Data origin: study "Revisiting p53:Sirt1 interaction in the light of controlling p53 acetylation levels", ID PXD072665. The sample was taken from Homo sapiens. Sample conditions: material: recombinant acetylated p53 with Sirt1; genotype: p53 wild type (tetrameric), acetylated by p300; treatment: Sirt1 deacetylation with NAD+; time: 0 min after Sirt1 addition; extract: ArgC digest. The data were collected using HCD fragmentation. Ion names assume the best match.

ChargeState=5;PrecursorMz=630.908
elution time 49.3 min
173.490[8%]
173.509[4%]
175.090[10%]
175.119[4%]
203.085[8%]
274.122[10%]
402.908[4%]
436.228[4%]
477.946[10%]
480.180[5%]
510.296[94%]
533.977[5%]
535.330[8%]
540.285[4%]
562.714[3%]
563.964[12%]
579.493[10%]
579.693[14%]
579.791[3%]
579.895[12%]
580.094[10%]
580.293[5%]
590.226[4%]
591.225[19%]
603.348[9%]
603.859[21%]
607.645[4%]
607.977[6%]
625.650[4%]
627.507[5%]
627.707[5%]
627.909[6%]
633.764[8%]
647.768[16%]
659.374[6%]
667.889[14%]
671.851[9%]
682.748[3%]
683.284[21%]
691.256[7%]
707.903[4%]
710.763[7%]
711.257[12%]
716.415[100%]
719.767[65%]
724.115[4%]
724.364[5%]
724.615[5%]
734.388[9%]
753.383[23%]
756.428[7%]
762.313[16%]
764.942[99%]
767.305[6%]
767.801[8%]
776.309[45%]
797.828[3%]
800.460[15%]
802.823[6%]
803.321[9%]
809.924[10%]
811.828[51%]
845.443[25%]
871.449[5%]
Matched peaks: 175.119 y1, 402.908 y10(3+), 477.946 y12(3+), 480.180 b12(3+), 510.296 y13(3+), 533.977 y14(3+), 535.330 y9(2+), 579.493 y25(5+), 579.693 y25(5+) M+1, 579.895 y25(5+) M+2, 580.094 y25(5+) M+3, 590.226 b9(2+), 603.859 y10(2+), 627.507 p-NH3(5+), 627.707 p-NH3(5+) M+1, 627.909 p-NH3(5+) M+2, 659.374 y11-NH3(2+), 667.889 y11(2+), 682.748 b11-NH3(2+), 691.256 b11(2+), 707.903 y12-NH3(2+), 710.763 b12-H2O(2+), 711.257 b12-NH3(2+), 716.415 y12(2+), 719.767 b12(2+), 756.428 y13-NH3(2+), 764.942 y13(2+), 767.305 b13-H2O(2+), 767.801 b13-NH3(2+), 776.309 b13(2+), 800.460 y14(2+), 802.823 b14-H2O(2+), 803.321 b14-NH3(2+), 811.828 b14(2+)
Hits:
- C[Carbamidomethyl]PHHERC[Carbamidomethyl]SDSDGLAPPQHLIRVEGNLR - good
Elemental formula: C130H208N46O42S2
Calculated monoisotopic mass: 3149.4996 Da
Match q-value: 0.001
Species: Homo sapiens
Neutral mass: 3149.504 Da
Residues the ladder does not order: C1-P2, H3-D9, S10-D11, L19-L26